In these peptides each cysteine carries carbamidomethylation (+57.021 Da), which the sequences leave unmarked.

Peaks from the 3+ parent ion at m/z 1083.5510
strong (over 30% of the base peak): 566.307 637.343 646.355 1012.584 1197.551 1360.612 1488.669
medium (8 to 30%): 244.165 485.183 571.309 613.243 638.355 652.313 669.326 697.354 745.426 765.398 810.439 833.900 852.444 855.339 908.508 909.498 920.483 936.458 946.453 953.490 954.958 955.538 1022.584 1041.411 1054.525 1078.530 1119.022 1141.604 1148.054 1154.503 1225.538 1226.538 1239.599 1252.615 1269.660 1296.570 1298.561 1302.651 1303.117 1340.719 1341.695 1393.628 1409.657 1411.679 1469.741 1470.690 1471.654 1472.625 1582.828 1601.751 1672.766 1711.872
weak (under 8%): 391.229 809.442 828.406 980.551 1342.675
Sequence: DTMHQNQWLAAIKELEAQEGPIVPGTFPK - near certain
Elemental formula: C146H226N38O44S
Theoretical neutral mass: 3247.6336 Da
Error: -0.7 ppm
Backbone bonds with an ion: 19 of 28
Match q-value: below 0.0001
From protein: Manganese-containing catalase (BATR1942_20945, A0ABN3ZG85)
Position in protein: 179-207
Protein's organism: Bacillus atrophaeus
Measured neutral mass: 3247.631 Da
Order not shown by the fragments: D1-H4, N6-Q7, G20-I22, P24-T26, P28-K29
Marked peaks: 646.355 is y6 | 1012.584 is y10 | 1409.657 is b12 | 1296.570 is b11 | 244.165 is y2 | 1154.503 is b9 | 1340.719 is y13 | 1226.538 is b10 M+1 | 1225.538 is b10 | 1141.604 is y11 | 1341.695 is b24-H2O++ | 1469.741 is y14 | 833.900 is b14++ | 1041.411 is b8 | 613.243 is b5 | 1252.615 is b22++ | 855.339 is b7 | 1269.660 is y12 | 920.483 is y17++ | 1054.525 is b18++ | 954.958 is b16++ | 485.183 is b4 | 1119.022 is b19++ | 1582.828 is y15 | 745.426 is y7 | 946.453 is b16-NH3++ | 1711.872 is y16 | 571.309 is y11++ | 391.229 is y3

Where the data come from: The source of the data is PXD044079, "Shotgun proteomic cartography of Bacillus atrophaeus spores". The material is from Bacillus atrophaeus ATCC 9372. Spore proteins briefly migrated on SDS-PAGE, excised as a single band, trypsin digested, and analysed by LC-MS/MS on a Q Exactive HF. The sample: strain: ATCC 9372; material: spores; extract: SDS-PAGE single band, trypsin digest. Peptides were generated by digestion with trypsin. Spectra from Q Exactive HF.